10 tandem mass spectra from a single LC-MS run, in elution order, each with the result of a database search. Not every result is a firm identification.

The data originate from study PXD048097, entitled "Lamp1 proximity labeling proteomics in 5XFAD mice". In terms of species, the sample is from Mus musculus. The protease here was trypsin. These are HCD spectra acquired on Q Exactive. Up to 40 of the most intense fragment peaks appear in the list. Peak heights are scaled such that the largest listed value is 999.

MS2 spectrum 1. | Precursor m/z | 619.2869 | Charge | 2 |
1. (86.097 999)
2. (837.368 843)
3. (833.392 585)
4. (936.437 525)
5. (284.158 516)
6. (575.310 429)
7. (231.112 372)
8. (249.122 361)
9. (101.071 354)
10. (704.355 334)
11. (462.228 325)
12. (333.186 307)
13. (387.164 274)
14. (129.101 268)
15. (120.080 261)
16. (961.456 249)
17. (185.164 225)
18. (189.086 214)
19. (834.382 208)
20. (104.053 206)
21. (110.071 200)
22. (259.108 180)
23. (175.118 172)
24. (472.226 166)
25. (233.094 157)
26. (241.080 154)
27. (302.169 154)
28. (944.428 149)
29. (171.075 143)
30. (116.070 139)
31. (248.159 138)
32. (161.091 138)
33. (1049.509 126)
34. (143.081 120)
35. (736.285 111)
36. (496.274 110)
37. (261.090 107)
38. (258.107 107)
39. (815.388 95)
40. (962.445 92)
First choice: EFQEQ[Deamidated]LESAR
Confidence: 99%
Peak labels: imm L/I at 86.097, imm Q at 101.071, imm F at 120.080, y1 at 175.118, a2 at 249.122, internal-QE at 258.107, b2-H2O at 259.108, y3 at 333.186, b3-H2O at 387.164, y4 at 462.228, y8-H2O++ at 472.226, y5 at 575.310, y6 at 704.355, y7-H2O at 815.388, y7 at 833.392, y8-NH3 at 944.428, y8 at 961.456

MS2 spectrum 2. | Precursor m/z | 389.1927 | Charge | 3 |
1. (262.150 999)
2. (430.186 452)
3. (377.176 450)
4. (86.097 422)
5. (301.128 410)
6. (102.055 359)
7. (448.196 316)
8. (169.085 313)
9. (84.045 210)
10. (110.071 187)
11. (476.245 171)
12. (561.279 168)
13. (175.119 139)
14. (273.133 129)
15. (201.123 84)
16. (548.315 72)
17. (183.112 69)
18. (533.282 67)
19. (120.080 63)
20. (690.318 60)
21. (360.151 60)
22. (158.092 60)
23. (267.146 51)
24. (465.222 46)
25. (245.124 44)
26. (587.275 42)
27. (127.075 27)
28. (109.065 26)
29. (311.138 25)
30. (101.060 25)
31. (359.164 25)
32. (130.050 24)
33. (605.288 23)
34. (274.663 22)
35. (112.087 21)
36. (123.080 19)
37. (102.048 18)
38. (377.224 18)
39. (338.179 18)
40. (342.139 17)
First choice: HYFIEVN[Deamidated]SR
Confidence: 99%
Peak labels: imm E-H2O at 84.045, imm L/I at 86.097, imm E at 102.055, imm H at 110.071, imm R-NH3 at 112.087, imm F at 120.080, y1-NH3 at 158.092, y1 at 175.119, y2-NH3 at 245.124, y2 at 262.150, a2 at 273.133, b2 at 301.128, internal-YF at 311.138, y3-H2O at 359.164, y3-NH3 at 360.151, y3 at 377.176, b3-H2O at 430.186, b3 at 448.196, y4 at 476.245, a4 at 533.282, b4 at 561.279, y5-H2O at 587.275, y5 at 605.288, b5 at 690.318

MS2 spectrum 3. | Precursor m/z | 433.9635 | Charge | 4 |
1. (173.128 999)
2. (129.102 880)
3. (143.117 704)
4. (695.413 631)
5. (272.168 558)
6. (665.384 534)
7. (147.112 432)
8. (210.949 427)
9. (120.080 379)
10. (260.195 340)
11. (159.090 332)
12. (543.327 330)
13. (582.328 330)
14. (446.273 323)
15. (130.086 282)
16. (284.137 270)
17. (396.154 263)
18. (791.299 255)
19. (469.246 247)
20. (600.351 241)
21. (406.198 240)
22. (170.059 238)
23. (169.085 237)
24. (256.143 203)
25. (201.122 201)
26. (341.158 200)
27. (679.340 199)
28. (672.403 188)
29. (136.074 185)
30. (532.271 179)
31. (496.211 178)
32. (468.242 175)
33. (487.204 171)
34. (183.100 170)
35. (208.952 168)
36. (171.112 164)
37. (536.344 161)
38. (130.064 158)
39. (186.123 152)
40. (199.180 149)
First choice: GKC[Trioxidation]TTDHISAAGPWLK
Confidence: 80%
Other contenders: other (prob. 20%)
Peak labels: y1-H2O at 129.102, y1-NH3 at 130.086, y1 at 147.112, imm W at 159.090, b2 at 186.123, y2 at 260.195, y4++ at 272.168, internal-GPW at 341.158, b7++ at 396.154, y3 at 446.273, b9-H2O++ at 487.204, b9++ at 496.211, y4 at 543.327, y5 at 600.351, b7 at 791.299

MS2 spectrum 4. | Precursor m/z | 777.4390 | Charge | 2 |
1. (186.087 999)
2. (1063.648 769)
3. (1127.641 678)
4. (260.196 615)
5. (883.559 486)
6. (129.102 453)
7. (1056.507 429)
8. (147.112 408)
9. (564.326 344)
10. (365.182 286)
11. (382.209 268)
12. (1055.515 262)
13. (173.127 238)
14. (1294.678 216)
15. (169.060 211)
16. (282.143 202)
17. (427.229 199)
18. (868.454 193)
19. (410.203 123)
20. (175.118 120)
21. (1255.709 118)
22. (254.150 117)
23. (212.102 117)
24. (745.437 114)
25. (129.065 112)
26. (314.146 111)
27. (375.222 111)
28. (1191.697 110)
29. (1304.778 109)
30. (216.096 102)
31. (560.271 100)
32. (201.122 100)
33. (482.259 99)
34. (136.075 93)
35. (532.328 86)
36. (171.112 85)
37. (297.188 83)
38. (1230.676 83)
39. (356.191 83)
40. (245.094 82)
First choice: GQIGAPM[Oxidation]PGK[Methyl]VIDIK
Confidence: 80%
Other contenders: other (prob. 20%)
Peak labels: internal-GA at 129.065, y1-H2O at 129.102, y1 at 147.112, b2-NH3 at 169.060, internal-IG at 171.112, b2 at 186.087, internal-PM[Oxidation] at 245.094, y2 at 260.196, b3-NH3 at 282.143, b4 at 356.191, y3 at 375.222, b5-NH3 at 410.203, b5 at 427.229, y10-CH4SO++ at 532.328, y10++ at 564.326, precursor-CH4SO++ at 745.437, y8 at 883.559, y10-CH4SO at 1063.648, y10 at 1127.641, y12-CH4SO at 1191.697, b13-CH4SO at 1230.676, y12 at 1255.709, b13 at 1294.678

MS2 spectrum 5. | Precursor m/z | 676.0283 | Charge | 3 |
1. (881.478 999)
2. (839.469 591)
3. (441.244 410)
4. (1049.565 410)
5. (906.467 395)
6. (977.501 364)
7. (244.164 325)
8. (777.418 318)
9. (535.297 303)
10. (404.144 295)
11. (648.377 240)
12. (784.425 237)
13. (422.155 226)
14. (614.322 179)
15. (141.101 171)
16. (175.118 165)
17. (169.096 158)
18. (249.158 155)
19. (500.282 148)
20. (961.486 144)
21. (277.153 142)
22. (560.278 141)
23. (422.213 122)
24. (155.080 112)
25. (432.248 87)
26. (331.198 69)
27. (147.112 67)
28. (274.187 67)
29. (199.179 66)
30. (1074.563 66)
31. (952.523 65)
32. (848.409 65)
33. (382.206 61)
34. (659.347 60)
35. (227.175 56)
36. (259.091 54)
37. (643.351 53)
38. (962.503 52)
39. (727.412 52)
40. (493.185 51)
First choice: HQK[Formyl]IIEEAPAPGINPEVR
Confidence: 85%
Other contenders: other (prob. 15%)
Peak labels: internal-AP-CO at 141.101, internal-PG at 155.080, internal-AP at 169.096, y1 at 175.118, internal-II-CO at 199.179, internal-II at 227.175, internal-EE at 259.091, y2 at 274.187, internal-PGIN at 382.206, b3 at 422.213, y8-H2O++ at 432.248, y8++ at 441.244, y4 at 500.282, b4 at 535.297, y5 at 614.322, b5 at 648.377, y6 at 727.412, b6 at 777.418, y7 at 784.425, y8 at 881.478, b7 at 906.467, y9 at 952.523, b8 at 977.501, y10 at 1049.565, b9 at 1074.563

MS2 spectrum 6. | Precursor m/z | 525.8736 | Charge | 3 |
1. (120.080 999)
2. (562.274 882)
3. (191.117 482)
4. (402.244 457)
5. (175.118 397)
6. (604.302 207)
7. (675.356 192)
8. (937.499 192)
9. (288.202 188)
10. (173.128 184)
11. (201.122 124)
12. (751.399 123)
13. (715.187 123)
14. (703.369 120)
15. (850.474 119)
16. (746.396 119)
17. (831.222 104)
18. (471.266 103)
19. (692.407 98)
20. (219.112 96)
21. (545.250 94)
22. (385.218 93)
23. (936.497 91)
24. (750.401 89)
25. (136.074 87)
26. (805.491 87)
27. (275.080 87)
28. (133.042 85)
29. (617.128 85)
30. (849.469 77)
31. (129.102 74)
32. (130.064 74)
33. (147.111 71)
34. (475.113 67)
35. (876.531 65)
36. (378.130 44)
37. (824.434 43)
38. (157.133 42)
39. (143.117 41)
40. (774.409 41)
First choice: AFDNDVDALC[Carbamidomethyl]NLR, carrying an iron(III) ion in place of three protons (+52.911 Da) at an undetermined site
Confidence: 90%
Peak labels: imm F at 120.080, imm C(cam) at 133.042, y1 at 175.118, a2 at 191.117, b2 at 219.112, internal-C[Carbamidomethyl]N at 275.080, y2 at 288.202, y3-NH3 at 385.218, y3 at 402.244, y4-NH3 at 545.250, y4 at 562.274, y5 at 675.356, b6 at 715.187, y6 at 746.396

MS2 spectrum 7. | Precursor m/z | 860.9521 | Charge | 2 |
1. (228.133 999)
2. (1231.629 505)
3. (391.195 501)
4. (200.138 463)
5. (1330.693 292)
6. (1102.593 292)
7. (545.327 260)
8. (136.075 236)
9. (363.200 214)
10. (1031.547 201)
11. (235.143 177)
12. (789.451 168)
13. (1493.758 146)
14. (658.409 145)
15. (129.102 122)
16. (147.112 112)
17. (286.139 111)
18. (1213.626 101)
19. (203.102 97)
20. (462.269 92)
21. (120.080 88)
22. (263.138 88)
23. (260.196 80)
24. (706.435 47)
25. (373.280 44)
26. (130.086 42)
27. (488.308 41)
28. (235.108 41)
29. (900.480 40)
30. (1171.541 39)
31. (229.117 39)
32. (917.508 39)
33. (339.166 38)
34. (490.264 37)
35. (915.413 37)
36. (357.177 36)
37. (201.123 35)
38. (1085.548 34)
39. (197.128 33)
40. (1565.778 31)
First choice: K[Formyl]AYVEANQMLGDLIK
Confidence: 90%
Peak labels: a1 at 129.102, y1-NH3 at 130.086, imm Y at 136.075, y1 at 147.112, a2 at 200.138, internal-VE-CO at 201.123, b2 at 228.133, internal-VE at 229.117, internal-AY at 235.108, internal-YV-CO at 235.143, y2 at 260.196, internal-YV at 263.138, internal-LGD at 286.139, a3 at 363.200, y3 at 373.280, b3 at 391.195, a4 at 462.269, y4 at 488.308, b4 at 490.264, y5 at 545.327, y6 at 658.409, y7 at 789.451, y8-NH3 at 900.480, b8-NH3 at 915.413, y8 at 917.508, y9 at 1031.547, y10 at 1102.593, y11-H2O at 1213.626, y11 at 1231.629, y12 at 1330.693, y13 at 1493.758

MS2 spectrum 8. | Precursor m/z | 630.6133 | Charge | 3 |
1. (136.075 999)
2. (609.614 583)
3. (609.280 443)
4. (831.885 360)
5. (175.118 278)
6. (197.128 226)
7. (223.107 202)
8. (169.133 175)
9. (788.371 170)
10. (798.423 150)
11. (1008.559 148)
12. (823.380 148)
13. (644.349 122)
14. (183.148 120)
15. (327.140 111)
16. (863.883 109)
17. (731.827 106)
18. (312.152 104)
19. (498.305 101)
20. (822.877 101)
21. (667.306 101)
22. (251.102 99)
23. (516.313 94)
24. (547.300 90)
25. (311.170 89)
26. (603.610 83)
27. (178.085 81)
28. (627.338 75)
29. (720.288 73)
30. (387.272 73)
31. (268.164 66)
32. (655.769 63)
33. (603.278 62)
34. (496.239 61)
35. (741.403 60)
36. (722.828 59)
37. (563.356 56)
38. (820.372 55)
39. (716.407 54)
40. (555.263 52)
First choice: YSLEYYM[Oxidation]GLAEELVR, carrying a calcium ion in place of two protons (+37.947 Da) at an undetermined site
Confidence: 40%
Other contenders: other (prob. 60%)
Peak labels: imm Y at 136.075, y1 at 175.118, a2 at 223.107, b2 at 251.102, y3 at 387.272, y4-H2O at 498.305, y4 at 516.313, precursor-CH4SO+++ at 609.280, precursor-CH4SO+++ isotope at 609.614, y5-H2O at 627.338, y13-CH4SO++ at 788.371, y13++ at 820.372, y14-CH4SO++ at 831.885, y14++ at 863.883

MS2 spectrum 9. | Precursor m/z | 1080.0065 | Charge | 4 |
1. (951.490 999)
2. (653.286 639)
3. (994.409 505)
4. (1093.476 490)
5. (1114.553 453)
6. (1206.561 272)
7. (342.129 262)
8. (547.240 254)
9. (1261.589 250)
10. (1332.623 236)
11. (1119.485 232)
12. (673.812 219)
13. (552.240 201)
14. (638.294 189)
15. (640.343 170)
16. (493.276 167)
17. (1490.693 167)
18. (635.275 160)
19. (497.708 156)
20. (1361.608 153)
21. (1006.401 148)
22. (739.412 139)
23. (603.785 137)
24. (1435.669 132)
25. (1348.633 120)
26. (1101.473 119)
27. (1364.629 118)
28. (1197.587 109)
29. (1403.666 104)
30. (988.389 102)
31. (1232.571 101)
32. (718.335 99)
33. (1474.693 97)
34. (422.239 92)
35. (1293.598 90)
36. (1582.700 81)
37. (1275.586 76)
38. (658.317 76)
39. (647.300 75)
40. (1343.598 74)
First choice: HGEEVTPEDVLSAAMYPDVFAQFKDFTATFGPLDSLN[Deamidated]TR
Confidence: 30%
Other contenders: HGEEVTPEDVLSAAMYPDVFAQFKDFTATFGPLDSLNTR selected as M+1 (prob. 20%); HGEEVTPEDVLSAAMYPDVFAQ[Deamidated]FKDFTATFGPLDSLNTR (prob. 10%); other (prob. 40%)
Peak labels for the first candidate: internal-PED at 342.129, b9++ at 497.708, b10++ at 547.240, b5 at 552.240, b11++ at 603.785, b6-H2O at 635.275, b12-H2O++ at 638.294, b12++ at 647.300, b6 at 653.286, internal-PDVFAQ at 658.317, b13-H2O++ at 673.812, b14++ at 718.335, b9 at 994.409, b10 at 1093.476, b11 at 1206.561, b12-H2O at 1275.586, b12 at 1293.598, b13 at 1364.629, b14 at 1435.669

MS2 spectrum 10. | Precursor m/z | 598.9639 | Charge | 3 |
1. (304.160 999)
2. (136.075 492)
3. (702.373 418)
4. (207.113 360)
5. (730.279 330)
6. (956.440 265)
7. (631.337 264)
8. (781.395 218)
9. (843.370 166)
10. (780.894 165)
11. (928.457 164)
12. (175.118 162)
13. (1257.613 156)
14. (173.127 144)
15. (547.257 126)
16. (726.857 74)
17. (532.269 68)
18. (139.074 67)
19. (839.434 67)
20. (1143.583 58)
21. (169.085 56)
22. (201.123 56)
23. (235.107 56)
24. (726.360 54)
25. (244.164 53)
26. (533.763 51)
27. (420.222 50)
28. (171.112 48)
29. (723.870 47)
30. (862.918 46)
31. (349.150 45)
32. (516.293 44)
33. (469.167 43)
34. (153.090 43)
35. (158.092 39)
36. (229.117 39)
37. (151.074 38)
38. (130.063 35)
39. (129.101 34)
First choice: AYNMLDIIHAVIDER plus a sodium ion in place of a proton (+21.982 Da), site not determined
Confidence: 90%
Peak labels: imm Y at 136.075, y1-NH3 at 158.092, internal-AV at 171.112, y1 at 175.118, internal-ID-CO at 201.123, a2 at 207.113, internal-ID at 229.117, b2 at 235.107, y2 at 304.160, b3 at 349.150, y7++ at 420.222, y4 at 532.269, b9++ at 547.257, y5 at 631.337, y6 at 702.373, y12++ at 723.870, b6 at 730.279, y13++ at 780.894, y13++ isotope at 781.395, y7 at 839.434, b7 at 843.370, a8 at 928.457, b8 at 956.440